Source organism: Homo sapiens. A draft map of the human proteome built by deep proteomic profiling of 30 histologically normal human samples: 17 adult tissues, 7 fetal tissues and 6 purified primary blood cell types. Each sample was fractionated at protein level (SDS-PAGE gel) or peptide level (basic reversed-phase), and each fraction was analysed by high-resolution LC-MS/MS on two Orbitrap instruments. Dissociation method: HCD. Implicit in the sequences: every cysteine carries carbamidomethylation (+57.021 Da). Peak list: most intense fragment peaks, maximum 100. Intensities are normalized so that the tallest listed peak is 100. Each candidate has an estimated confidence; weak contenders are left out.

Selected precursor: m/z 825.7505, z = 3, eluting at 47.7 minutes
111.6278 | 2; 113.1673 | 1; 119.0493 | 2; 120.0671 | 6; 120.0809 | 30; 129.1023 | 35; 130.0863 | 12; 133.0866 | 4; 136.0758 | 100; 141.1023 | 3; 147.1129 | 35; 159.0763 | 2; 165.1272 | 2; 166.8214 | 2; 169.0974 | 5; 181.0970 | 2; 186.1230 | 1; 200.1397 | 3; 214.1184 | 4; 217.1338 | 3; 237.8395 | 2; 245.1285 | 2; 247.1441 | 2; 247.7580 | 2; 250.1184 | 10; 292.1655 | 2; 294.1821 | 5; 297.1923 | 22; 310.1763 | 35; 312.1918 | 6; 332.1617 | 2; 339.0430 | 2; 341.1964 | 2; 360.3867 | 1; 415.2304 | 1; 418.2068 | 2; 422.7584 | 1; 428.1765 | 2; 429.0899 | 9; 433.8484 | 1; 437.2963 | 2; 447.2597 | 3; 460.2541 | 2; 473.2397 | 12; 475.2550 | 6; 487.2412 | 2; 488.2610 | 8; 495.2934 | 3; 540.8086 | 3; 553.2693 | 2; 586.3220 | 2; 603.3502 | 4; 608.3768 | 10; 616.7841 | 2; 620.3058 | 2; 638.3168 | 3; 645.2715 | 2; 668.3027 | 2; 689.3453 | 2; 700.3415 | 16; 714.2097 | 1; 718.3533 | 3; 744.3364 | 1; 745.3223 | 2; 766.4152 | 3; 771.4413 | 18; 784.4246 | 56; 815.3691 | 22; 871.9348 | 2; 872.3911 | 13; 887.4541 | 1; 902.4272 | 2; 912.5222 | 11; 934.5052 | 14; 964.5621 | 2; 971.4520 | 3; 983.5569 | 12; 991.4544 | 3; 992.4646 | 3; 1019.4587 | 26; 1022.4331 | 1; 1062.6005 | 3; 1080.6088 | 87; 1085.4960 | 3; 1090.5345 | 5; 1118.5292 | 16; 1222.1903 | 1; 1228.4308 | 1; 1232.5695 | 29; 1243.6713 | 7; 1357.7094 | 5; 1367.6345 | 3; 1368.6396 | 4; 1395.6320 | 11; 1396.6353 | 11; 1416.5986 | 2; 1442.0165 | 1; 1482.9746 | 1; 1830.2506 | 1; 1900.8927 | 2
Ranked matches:
- FPSRPDN[+0.9840]GFVNYPAKPTLYYK, probability 99%
Mods: deamidation on N7
Calculated mass: 2474.2270 Da
Intensity explained: 83%
Backbone bonds with an ion: 17 of 20
Residues whose order the peaks leave open: F1-P2, P5-D6, P16-T17
Peak labels: 120.0809: imm F, 129.1023: y1-H2O, 130.0863: y1-NH3, 136.0758: imm Y, 141.1023: internal PA-CO, 147.1129: y1, 169.0974: internal PA, 186.1230: internal VN-CO, 200.1397: internal AK, 214.1184: internal VN, 217.1338: a2, 245.1285: b2, 247.1441: internal FV, 292.1655: y2-H2O, 294.1821: internal PTL-H2O, 297.1923: internal PAK, 310.1763: y2, 312.1918: internal PTL, 332.1617: b3, 418.2068: internal GFVN, 460.2541: internal YPAK, 473.2397: y3, 475.2550: internal PTLY, 488.2610: b4, 495.2934: internal PAKPT, 540.8086: y9^2+, 553.2693: internal PSRPD, 586.3220: y4, 608.3768: internal PAKPTL, 616.7841: b11^2+, 638.3168: internal PTLYY, 668.3027: internal PSRPDN[+0.9840], 700.3415: b6, 766.4152: y6-H2O, 784.4246: y6, 815.3691: b7, 872.3911: b8, 912.5222: y7, 983.5569: y8, 1019.4587: b9, 1062.6005: y9-H2O, 1080.6088: y9, 1090.5345: a10, 1118.5292: b10, 1232.5695: b11, 1243.6713: y10, 1357.7094: y11, 1367.6345: a12, 1368.6396: a12 isotope, 1395.6320: b12, 1396.6353: b12 isotope